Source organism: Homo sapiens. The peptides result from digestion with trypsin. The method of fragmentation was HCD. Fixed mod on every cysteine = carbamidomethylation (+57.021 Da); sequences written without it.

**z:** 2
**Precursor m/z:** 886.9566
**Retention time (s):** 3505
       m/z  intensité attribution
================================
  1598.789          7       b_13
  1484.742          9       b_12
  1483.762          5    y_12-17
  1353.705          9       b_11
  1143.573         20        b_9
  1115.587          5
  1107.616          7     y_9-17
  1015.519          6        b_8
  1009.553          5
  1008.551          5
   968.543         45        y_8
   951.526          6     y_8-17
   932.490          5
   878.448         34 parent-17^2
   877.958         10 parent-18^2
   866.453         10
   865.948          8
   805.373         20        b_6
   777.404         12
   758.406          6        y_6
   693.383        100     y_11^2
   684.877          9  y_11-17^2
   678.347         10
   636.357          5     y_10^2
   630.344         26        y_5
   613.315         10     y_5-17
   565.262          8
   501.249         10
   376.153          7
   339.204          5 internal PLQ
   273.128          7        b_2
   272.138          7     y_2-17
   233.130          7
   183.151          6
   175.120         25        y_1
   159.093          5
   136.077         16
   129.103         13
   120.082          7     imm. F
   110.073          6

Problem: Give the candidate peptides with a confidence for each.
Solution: [Acetyl]-MVDNFRPLQPLMNR [confident]